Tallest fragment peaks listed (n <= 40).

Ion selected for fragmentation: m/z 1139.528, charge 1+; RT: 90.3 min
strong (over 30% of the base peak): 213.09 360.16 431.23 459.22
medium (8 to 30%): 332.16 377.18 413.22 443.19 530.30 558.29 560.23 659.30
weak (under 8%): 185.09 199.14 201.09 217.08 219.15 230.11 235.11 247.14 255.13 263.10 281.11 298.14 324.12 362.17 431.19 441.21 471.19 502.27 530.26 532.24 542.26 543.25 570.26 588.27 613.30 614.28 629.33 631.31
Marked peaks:
y2 +DF: 281.11
b2 +AE: 201.09
b3 +P: 298.14
b5 +DF: 560.23
b6 +V: 659.30
y2-18: 263.10
a5: 532.24
a6: 631.31
What it could be:
1. AEPDFVVTDF (90%)
Modifications: none; Chemical formula: C53H74N10O18; Share of listed intensity explained: 12%; Bonds covered: 5 of 9; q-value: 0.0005; Neutral mass: 1138.521 Da; Stretches of unproven order: A1-E2, D4-F5, V7-T8, D9-F10

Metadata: The biological source of the sample is Homo sapiens. No protease step here; the peptides were measured undigested. Spectra were acquired on Orbitrap Fusion.